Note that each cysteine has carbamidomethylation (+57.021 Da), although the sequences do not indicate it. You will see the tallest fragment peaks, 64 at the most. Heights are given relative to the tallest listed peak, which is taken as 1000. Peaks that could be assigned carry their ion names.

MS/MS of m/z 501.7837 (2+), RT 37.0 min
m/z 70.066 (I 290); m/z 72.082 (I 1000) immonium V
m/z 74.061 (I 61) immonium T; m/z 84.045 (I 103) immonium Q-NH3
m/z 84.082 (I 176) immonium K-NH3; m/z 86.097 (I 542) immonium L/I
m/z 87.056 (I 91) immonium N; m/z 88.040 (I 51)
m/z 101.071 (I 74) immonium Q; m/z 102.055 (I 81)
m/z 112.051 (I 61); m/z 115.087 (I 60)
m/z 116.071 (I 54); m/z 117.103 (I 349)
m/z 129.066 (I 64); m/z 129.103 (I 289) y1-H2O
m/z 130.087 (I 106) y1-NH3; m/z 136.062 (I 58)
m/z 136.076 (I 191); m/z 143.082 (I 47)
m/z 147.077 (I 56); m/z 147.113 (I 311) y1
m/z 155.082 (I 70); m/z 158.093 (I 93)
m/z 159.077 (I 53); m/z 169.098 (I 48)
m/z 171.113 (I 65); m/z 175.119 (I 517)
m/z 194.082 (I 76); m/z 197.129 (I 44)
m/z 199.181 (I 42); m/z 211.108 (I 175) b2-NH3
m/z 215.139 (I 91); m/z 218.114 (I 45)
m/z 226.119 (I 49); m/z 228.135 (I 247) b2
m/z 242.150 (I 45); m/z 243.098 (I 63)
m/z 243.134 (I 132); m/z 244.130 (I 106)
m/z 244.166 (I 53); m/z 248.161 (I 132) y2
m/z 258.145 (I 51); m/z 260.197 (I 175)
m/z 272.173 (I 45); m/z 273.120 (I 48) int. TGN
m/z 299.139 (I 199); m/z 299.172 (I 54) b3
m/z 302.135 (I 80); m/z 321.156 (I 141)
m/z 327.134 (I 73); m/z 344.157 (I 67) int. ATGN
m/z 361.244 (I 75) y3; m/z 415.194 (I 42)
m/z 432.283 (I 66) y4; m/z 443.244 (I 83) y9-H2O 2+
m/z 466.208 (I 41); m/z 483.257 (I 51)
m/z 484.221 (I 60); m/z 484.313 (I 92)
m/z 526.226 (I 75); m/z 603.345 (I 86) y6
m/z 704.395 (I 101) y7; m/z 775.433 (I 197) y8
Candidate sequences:
1) VQATGNALTK, 99%
Theoretical neutral mass: 1001.5506 Da
Error: +2.3 ppm
Share of listed intensity explained: 50%
Bonds covered: 7 of 9
Precursor neutral mass: 1001.553 Da

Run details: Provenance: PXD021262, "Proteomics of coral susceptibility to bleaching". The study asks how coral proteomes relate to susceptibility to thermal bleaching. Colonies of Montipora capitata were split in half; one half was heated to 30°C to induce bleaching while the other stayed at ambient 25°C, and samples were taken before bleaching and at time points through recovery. Conditions of this sample: organism: Montipora capitata; material: coral tissue and skeletal matrix. Protease: trypsin. Data were collected with HCD fragmentation on Q Exactive.